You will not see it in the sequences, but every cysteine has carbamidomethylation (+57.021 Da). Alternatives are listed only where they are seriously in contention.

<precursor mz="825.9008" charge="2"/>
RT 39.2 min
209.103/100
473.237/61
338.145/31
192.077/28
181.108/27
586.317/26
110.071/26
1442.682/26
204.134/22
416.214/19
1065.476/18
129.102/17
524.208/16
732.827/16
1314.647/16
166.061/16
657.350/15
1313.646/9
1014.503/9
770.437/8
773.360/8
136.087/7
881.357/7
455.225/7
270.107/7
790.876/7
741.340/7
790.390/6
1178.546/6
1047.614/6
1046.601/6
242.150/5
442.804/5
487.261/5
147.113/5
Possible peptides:
  AHEGEIEDLALGPDGK	99%
Modifications: none
Elemental formula: C70H111N19O27
Calculated mass: 1649.7897 Da
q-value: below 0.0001
Neutral mass: 1649.787 Da
Order not shown by the fragments: G4-E5, E7-D8, P13-D14
Fragment ions:
110.071  Imm-H
129.102  y1-H2O
147.113  y1
181.108  a2
204.134  y2
209.103  b2
242.150  internal-ALG
270.107  internal-GPD
338.145  b3
416.214  y4
455.225  y5-H2O
473.237  y5
524.208  b5
586.317  y6
657.350  y7
770.437  y8
790.390  y15^2+
881.357  b8
1014.503  y10
1065.476  b10
1178.546  b11
1313.646  y13
1314.647  b13-H2O
1442.682  y14

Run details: Organism of origin: Homo sapiens. The sample: strain: HepG2; material: cells; genotype: FLAG-tagged Fam20C overexpression; extract: anti-FLAG immunoprecipitation, in-gel digest. Protease used: trypsin. The instrument was Q Exactive, and the fragmentation method was HCD.